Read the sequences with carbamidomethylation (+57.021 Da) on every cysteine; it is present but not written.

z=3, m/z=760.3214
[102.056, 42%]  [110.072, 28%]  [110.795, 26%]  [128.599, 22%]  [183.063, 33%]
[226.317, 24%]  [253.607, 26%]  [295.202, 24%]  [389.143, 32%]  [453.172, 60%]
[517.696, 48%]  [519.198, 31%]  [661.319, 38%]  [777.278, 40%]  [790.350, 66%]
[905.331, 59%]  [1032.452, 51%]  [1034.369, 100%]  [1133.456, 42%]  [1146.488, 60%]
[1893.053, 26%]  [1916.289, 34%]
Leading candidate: HHDEEEQEVNGNAEEEANAK 0.90
Mods: none
Formula: C90H135N29O41
Calculated mass: 2277.9370 Da
Share of listed intensity explained: 76%
Cleavages seen: 8 of 19
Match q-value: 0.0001
Neutral mass: 2277.942 Da
Ions assigned: 102.06 E immonium | 110.07 H immonium | 389.14 b(6)++ | 453.17 b(7)++ | 517.70 b(8)++ | 519.20 b(4) | 661.32 y(6) | 777.28 b(6) | 790.35 y(7) | 905.33 b(7) | 1032.45 y(10) | 1034.37 b(8) | 1133.46 b(9) | 1146.49 y(11)

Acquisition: Peptides were generated by digestion with trypsin. Run on Q Exactive, fragmented with HCD.